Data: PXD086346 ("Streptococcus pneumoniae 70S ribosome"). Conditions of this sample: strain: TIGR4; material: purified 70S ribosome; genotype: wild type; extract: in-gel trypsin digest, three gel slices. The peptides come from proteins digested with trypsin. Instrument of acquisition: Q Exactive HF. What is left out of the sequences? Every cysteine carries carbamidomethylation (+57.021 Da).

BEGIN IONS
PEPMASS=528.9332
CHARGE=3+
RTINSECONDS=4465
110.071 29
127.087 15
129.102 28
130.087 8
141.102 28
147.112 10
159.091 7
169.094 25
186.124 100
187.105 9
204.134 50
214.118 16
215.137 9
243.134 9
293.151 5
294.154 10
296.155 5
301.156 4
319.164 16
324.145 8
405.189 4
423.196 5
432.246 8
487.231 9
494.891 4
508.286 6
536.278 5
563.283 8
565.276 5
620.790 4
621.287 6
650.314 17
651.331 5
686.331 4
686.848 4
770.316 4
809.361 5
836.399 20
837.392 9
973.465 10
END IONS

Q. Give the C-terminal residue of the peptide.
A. Lysine (K).

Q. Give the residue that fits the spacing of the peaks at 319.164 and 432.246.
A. Between the peaks lies a gap of 113.082, matching leucine or isoleucine (L/I), for which the residue mass is 113.084.

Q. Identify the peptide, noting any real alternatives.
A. NVLEGVHWSMLDGK, very strong, 99%

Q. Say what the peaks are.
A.
147.11: y1
204.13: y2
319.16: y3
432.25: y4
563.28: y5
650.31: y6
836.40: y7
973.47: y8
487.23: y8^2
565.28: y10^2
686.33: y12^2
214.12: b2
129.10: y1-H2O
130.09: y1-NH3
187.11: y2-NH3
301.16: y3-H2O
620.79: y11-H2O^2
621.29: y11-NH3^2
186.12: a2
215.14: int(LE-CO)
243.13: int(LE)
294.15: int(GVH)
324.15: int(HW)
423.20: int(EGVH)
110.07: imm H
159.09: imm W

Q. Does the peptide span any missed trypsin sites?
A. Zero missed sites.

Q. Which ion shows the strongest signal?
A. The ion a2 gives the peak at m/z 186.124; it corresponds to the first 2 residues (NV), charge 1+, minus CO.

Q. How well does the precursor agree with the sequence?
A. We calculate m/z 528.9328, so the error is +0.7 ppm.

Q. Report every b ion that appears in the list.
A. b2.